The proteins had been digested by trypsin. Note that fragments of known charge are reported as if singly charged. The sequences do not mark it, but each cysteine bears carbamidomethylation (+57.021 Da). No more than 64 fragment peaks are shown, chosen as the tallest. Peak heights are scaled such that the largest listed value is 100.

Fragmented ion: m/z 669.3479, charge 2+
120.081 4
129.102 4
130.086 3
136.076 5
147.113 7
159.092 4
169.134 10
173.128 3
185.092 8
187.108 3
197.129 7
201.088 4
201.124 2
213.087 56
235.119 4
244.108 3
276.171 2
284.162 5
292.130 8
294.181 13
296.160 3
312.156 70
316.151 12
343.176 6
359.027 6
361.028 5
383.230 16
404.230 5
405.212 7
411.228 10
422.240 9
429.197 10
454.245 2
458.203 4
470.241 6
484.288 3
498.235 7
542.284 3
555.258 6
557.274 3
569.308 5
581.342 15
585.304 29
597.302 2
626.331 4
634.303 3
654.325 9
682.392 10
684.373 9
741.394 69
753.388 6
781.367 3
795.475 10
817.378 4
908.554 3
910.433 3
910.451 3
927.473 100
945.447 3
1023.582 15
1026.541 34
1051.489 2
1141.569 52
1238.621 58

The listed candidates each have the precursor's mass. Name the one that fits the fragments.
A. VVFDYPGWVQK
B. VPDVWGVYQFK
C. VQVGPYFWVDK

B, i.e. VPDVWGVYQFK. The matched b and y ions number 2 for A, 16 for B and 2 for C.

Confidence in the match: high
Peak identities:
mz,ion
120.081,immonium F
129.102,y1-H2O
130.086,y1-NH3
136.076,immonium Y
147.113,y1
159.092,immonium W
169.134,a2
185.092,int(PD-CO)
197.129,b2
213.087,int(PD)
244.108,int(WG)
276.171,y2-H2O
284.162,a3
292.130,int(YQ)
294.181,y2
312.156,b3
343.176,int(VWG)
383.230,a4
404.230,y3-H2O
405.212,y3-NH3
411.228,b4
422.240,y3
458.203,int(DVWG)
498.235,int(PDVW)
555.258,int(PDVWG)
569.308,a5
585.304,y4
597.302,b5
626.331,a6
654.325,b6
684.373,y5
741.394,y6
753.388,b7
910.451,y7-NH3
927.473,y7
1026.541,y8
1141.569,y9
1238.621,y10